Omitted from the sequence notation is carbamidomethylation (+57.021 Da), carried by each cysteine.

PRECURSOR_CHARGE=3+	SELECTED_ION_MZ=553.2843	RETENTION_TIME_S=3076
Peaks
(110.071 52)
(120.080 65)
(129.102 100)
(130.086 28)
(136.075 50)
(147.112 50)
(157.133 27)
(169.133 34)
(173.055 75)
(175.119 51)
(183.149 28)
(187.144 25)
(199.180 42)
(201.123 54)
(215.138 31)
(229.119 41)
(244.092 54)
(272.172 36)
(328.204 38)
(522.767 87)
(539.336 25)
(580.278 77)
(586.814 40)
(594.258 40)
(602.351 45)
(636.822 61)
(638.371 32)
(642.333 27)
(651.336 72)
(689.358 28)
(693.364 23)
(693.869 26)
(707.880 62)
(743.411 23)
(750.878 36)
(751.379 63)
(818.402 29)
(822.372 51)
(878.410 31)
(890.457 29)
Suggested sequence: DGALEEQIERLQEK
Probability: 90%
Modified residues: none | Calculated monoisotopic mass: 1656.8319 Da | Bond coverage: 5 of 13 | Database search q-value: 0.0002 | Protein: Nuclear cap-binding protein subunit 1 (Ncbp1, Q3UYV9) | Species: Mus musculus | Precursor neutral mass: 1656.831 Da | Order not shown by the fragments: D1-G2, E6-E13
Labelled peaks:
mz,ion
147.11,y1
586.81,y9++
651.34,y10++
707.88,y11++
173.06,b2
244.09,b3
129.10,y1-H2O
130.09,y1-NH3
642.33,y10-H2O++

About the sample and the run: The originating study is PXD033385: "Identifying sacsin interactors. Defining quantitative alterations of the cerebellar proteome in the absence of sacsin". Organisms in this study: Homo sapiens and Mus musculus. Experimental condition: strain: C57BL/6; material: cerebellum; genotype: wild type; extract: whole tissue lysate (8 M urea); method: Orbitrap Exploris 480. Protease: trypsin. Fragmented by HCD.